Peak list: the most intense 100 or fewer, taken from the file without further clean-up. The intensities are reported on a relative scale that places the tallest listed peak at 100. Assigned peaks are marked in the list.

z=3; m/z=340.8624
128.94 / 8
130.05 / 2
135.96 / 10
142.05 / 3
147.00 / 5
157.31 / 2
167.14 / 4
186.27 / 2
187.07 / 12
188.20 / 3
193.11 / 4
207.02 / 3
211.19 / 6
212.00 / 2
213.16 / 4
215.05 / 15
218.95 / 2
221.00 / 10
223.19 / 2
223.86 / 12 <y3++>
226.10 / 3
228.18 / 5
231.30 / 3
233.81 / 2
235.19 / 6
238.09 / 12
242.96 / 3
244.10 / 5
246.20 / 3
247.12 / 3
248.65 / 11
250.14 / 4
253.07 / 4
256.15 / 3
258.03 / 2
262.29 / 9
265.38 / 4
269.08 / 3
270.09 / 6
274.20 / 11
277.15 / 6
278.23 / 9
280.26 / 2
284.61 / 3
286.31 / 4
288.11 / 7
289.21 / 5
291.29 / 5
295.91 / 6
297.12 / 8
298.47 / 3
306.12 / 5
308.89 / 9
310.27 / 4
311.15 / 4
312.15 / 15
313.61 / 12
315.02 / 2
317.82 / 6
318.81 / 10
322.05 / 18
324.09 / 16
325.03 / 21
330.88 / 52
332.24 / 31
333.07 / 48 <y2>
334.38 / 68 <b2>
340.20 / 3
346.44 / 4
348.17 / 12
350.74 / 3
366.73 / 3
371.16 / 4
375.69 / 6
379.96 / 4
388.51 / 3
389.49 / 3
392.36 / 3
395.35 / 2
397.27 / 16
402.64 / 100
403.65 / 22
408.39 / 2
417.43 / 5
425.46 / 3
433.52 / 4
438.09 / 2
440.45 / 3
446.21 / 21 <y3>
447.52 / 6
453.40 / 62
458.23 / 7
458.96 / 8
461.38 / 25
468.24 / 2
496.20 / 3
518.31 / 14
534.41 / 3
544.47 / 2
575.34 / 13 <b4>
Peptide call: WFLQLWK (low)
Neutral mass: 1019.565 Da

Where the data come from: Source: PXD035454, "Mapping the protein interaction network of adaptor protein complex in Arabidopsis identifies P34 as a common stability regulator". In terms of species, the sample is from Arabidopsis thaliana. Digestion of the proteins employed trypsin. Fragment m/z values are accurate only to about 0.5.